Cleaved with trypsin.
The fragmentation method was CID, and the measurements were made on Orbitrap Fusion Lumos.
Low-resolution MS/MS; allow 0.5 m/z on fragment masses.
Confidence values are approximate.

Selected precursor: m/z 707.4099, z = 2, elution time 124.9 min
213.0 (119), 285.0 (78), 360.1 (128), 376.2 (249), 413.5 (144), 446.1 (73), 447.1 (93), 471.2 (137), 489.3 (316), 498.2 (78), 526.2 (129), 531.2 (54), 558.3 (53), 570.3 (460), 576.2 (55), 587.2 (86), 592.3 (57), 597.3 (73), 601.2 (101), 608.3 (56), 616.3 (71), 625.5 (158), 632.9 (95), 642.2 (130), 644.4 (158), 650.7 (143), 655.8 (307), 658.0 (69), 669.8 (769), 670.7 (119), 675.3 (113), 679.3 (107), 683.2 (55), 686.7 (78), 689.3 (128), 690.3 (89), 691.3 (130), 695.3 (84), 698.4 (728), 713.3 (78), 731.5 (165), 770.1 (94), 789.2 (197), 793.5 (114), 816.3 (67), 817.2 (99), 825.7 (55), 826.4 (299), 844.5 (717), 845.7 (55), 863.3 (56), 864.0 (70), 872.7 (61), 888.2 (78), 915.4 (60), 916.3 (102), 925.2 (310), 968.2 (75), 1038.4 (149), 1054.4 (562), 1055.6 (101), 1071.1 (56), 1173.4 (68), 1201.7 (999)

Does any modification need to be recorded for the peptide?
Yes, modified as follows: a TMT 6/10/11-plex tag on the N-terminus.

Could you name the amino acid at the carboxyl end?
G, glycine.

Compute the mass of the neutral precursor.
With 1.00728 as the proton mass, (m/z − 1.00728) × 2 = 1412.805 Da.

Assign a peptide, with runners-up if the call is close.
[TMT6plex]-IMGISLPLFHG (0.99)

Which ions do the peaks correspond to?
y2+ (213.0) | y3+ (360.1) | a2+ (446.1) | y9++ (471.2) | b3+ (531.2) | y5+ (570.3) | a4+ (616.3) | b4+ (644.4) | b10++ (669.8) | parent-H2O++ (698.4) | b5-H2O+ (713.3) | b5+ (731.5) | b6-H2O+ (826.4) | b6+ (844.5) | b6+ isotope (845.7) | b9+ (1201.7)

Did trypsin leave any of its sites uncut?
Missed sites: 0.